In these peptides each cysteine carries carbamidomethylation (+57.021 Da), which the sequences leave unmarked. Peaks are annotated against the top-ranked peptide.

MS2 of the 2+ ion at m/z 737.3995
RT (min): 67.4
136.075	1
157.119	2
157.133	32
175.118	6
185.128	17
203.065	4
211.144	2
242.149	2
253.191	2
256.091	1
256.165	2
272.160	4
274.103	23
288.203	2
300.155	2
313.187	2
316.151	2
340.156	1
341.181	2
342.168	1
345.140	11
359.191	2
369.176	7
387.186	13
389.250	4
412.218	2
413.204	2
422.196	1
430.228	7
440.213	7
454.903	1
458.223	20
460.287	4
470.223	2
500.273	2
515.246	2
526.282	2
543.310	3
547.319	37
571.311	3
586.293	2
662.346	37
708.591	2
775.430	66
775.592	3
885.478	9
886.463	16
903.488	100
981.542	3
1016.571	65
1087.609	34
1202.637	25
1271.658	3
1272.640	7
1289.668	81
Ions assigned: 175.118 is y(1)+; 288.203 is y(2)+; 389.250 is y(3)+; 460.287 is y(4)+; 547.319 is y(5)+; 662.346 is y(6)+; 775.430 is y(7)+; 903.488 is y(8)+; 1016.571 is y(9)+; 1087.609 is y(10)+; 1202.637 is y(11)+; 1289.668 is y(12)+; 185.128 is b(2)+; 272.160 is b(3)+; 387.186 is b(4)+; 458.223 is b(5)+; 571.311 is b(6)+; 885.478 is y(8)-H2O+; 886.463 is y(8)-NH3+; 500.273 is y(9)-NH3++; 1271.658 is y(12)-H2O+; 1272.640 is y(12)-NH3+; 369.176 is b(4)-H2O+; 440.213 is b(5)-H2O+; 157.133 is a(2)+; 359.191 is a(4)+; 430.228 is a(5)+; 543.310 is a(6)+; 203.065 is internal SD; 242.149 is internal LQ; 256.091 is internal SDA-H2O; 274.103 is internal SDA; 300.155 is internal DAL; 313.187 is internal ALQ; 316.151 is internal ISD
Assignment: AISDALQIDSATIR
Posterior probability: 0.99
Elemental formula: C62H108N18O23 | Calculated monoisotopic mass: 1472.7835 Da | Cleavages seen: 12 of 13 | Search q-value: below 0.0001 | Protein match: Redox-sensing transcriptional repressor Rex (rex, P60385) | Protein positions: 37-50 | Species: Staphylococcus aureus

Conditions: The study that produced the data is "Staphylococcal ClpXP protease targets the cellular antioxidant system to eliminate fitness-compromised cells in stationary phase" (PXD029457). The material is from Staphylococcus aureus. Digestion protease: trypsin. The experiment used Orbitrap Fusion Lumos as its mass spectrometer.